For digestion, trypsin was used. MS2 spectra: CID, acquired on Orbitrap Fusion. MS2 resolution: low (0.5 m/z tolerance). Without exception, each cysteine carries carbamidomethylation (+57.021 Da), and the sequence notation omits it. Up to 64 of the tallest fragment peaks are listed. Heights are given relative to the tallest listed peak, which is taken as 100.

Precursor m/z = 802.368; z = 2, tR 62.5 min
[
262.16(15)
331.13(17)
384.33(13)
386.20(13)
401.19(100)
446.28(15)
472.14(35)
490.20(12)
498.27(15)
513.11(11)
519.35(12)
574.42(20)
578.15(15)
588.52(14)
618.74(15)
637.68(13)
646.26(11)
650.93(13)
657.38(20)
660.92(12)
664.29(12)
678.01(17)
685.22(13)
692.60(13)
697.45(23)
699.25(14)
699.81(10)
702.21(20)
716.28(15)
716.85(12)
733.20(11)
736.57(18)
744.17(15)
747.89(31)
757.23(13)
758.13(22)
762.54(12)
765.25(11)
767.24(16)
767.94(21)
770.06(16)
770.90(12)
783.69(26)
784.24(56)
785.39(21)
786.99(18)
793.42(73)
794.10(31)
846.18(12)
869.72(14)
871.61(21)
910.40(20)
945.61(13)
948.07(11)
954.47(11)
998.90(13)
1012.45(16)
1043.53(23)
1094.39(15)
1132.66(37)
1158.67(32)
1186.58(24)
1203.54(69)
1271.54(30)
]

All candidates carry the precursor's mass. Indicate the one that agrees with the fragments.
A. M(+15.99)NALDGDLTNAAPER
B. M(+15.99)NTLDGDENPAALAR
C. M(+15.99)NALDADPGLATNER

Option A. Matched ions (b and y): 15 for A, 1 for B and 7 for C.

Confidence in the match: high, 99%
Labelled peaks:
- 262.16: b2+
- 401.19: y3+
- 446.28: b4+
- 472.14: y4+
- 657.38: y6+
- 716.28: b7-NH3+
- 733.20: b7+
- 793.42: precursor-H2O++
- 871.61: y8+
- 1043.53: y10+
- 1132.66: b11+
- 1158.67: y11+
- 1186.58: b12-NH3+
- 1203.54: b12+
- 1271.54: y12+